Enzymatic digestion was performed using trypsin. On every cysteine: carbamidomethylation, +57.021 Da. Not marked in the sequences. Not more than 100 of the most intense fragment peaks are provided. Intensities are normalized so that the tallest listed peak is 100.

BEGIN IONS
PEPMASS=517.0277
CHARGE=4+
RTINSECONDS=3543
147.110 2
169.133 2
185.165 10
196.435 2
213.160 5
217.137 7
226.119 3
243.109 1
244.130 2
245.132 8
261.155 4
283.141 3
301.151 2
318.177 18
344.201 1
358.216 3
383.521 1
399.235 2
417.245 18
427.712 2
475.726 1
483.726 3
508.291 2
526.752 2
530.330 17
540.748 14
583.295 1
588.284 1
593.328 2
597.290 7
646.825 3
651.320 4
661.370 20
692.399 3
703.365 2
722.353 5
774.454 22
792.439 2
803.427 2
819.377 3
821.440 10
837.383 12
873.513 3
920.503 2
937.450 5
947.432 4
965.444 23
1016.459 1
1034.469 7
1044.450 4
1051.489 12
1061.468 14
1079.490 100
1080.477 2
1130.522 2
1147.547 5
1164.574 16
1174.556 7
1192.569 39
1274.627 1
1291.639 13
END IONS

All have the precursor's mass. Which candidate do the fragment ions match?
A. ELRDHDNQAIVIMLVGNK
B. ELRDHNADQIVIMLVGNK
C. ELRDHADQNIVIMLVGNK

Which one? C, ELRDHADQNIVIMLVGNK. Count of matched b and y ions: 13 for A, 13 for B and 15 for C.

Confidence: 0.99
Assigned peaks:
  147.110 y1
  261.155 y2
  318.177 y3
  417.245 y4
  530.330 y5
  661.370 y6
  774.454 y7
  399.235 b3
  651.320 b5
  722.353 b6
  837.383 b7
  965.444 b8
  1079.490 b9
  1192.569 b10
  1291.639 b11
  244.130 y2-NH3
  301.151 y3-NH3
  819.377 b7-H2O
  947.432 b8-H2O
  1061.468 b9-H2O
  1174.556 b10-H2O
  937.450 a8
  1051.489 a9
  1164.574 a10
  185.165 IV-CO internal
  213.160 IV internal
  217.137 IM-CO internal
  243.109 QN internal
  245.132 IM internal
  344.201 VIM internal
  358.216 IML internal